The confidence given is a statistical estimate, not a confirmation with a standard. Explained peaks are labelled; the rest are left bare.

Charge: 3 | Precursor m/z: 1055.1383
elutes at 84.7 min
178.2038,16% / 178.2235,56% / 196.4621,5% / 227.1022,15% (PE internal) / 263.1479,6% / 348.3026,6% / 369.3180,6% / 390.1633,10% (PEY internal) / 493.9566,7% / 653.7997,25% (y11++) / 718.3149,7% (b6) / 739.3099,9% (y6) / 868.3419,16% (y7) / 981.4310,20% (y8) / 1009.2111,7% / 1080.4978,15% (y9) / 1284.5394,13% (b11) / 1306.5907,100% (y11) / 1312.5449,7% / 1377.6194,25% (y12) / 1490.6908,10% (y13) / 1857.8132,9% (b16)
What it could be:
#1 DGATMK[GG]TFC[Carbamidomethyl]GTPEYLAPEVLEDNDYGR - 90%
Modifications: a diglycine remnant of ubiquitin on K6 and carbamidomethylation on C9
Theoretical neutral mass: 3162.3910 Da
Share of listed intensity explained: 70%
Backbone bonds with an ion: 9 of 26
Measured neutral mass: 3162.393 Da

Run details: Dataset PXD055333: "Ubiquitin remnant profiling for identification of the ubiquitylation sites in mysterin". Biological source: Homo sapiens. Conditions of this sample: strain: HEK293T; material: cells; genotype: mysterin RING finger mutant (H4014N) overexpression; extract: K-ε-GG ubiquitin remnant peptide enrichment. The proteins were cleaved with trypsin. The fragmentation method was HCD, and the measurements were made on Orbitrap Fusion Lumos.